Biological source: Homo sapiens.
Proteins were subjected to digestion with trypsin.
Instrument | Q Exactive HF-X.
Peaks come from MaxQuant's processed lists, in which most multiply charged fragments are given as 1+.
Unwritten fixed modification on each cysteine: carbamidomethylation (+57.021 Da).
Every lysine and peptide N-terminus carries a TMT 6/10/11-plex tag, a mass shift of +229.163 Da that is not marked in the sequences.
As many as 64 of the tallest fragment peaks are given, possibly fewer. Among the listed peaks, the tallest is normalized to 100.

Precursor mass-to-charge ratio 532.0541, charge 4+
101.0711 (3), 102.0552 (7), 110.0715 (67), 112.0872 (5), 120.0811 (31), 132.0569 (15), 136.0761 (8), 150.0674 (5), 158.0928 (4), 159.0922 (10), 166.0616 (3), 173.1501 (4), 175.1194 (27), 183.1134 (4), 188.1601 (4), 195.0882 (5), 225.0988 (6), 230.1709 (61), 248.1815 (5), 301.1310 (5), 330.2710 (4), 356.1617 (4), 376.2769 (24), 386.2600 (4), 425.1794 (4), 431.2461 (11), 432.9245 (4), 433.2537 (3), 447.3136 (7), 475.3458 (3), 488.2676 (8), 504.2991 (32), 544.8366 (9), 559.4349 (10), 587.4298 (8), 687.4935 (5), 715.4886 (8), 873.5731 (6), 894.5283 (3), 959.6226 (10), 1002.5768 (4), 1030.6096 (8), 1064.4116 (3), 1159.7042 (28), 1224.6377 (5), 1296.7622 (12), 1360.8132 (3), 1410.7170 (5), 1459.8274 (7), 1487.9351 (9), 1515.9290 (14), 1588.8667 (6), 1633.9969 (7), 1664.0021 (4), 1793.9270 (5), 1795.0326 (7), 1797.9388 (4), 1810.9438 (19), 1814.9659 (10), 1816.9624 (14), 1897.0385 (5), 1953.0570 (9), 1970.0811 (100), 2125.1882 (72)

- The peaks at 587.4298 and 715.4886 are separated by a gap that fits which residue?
  They sit 128.0588 apart, and that matches glutamine (Q) (residue mass 128.0586).

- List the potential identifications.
  KQWEQKFCQR [0.99]

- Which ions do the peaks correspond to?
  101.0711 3 Imm-Q
102.0552 7 Imm-E
110.0715 67 ?
112.0872 5 Imm-R-NH3
120.0811 31 Imm-F
132.0569 15 ?
136.0761 8 ?
150.0674 5 ?
158.0928 4 y1-NH3
159.0922 10 Imm-W
166.0616 3 ?
173.1501 4 ?
175.1194 27 y1
183.1134 4 ?
188.1601 4 ?
195.0882 5 ?
225.0988 6 ?
230.1709 61 whole tag
248.1815 5 ?
301.1310 5 ?
330.2710 4 ?
356.1617 4 ?
376.2769 24 ?
386.2600 4 ?
425.1794 4 ?
431.2461 11 ?
432.9245 4 ?
433.2537 3 ?
447.3136 7 ?
475.3458 3 ?
488.2676 8 ?
504.2991 32 ?
544.8366 9 ?
559.4349 10 a1
587.4298 8 b1
687.4935 5 a2
715.4886 8 b2
873.5731 6 a3
894.5283 3 ?
959.6226 10 ?
1002.5768 4 ?
1030.6096 8 b4
1064.4116 3 ?
1159.7042 28 ?
1224.6377 5 y7
1296.7622 12 ?
1360.8132 3 ?
1410.7170 5 y8
1459.8274 7 ?
1487.9351 9 a6
1515.9290 14 b6
1588.8667 6 ?
1633.9969 7 ?
1664.0021 4 ?
1793.9270 5 ?
1795.0326 7 ?
1797.9388 4 ?
1810.9438 19 ?
1814.9659 10 ?
1816.9624 14 ?
1897.0385 5 ?
1953.0570 9 ?
1970.0811 100 ?
2125.1882 72 precursor

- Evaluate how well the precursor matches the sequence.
  The computed m/z is 532.0541; the error is therefore +0.1 ppm.